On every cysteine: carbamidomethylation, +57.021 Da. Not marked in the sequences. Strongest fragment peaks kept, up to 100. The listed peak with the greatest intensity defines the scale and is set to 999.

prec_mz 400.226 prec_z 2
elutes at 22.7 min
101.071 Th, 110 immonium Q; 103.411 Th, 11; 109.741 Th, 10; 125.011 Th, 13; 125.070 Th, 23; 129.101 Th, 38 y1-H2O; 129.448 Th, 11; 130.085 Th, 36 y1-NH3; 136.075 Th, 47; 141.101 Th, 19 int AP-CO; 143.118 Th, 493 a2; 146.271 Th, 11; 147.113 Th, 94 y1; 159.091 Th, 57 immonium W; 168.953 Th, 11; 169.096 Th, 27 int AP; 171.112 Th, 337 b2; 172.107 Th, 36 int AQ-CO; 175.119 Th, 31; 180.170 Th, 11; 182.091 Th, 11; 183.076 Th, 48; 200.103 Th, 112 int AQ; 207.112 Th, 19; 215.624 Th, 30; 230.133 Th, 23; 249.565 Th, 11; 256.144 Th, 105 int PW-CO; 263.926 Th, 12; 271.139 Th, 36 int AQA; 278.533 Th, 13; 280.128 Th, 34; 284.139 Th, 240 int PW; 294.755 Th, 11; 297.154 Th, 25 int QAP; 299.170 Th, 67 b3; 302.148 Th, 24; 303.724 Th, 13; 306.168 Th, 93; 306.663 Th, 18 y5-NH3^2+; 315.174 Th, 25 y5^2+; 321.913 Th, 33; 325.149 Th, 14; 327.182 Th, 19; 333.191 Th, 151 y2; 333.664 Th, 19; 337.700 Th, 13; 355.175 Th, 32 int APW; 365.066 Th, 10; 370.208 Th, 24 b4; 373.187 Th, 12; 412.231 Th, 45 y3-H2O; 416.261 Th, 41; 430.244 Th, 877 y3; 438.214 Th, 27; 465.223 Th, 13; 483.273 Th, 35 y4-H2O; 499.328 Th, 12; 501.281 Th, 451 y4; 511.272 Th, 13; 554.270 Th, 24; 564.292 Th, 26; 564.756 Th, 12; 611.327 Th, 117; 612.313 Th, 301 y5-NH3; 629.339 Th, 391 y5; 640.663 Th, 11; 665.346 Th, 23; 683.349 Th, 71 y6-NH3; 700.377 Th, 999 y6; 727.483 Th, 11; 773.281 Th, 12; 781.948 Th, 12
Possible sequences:
1. VAQAPWK (prob. 0.99)
Elemental formula: C38H58N10O9; Theoretical neutral mass: 798.4388 Da; Neutral mass: 798.437 Da; Order taken from the database: none

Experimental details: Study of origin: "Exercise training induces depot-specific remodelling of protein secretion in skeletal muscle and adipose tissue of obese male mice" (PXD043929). The sample was sourced from Mus musculus. The sample: material: visceral (epididymal) adipose tissue explant secretome; treatment: exercise training; health: obese; medium: EX-CELL 325 PF CHO serum-free medium. Proteolysis: trypsin.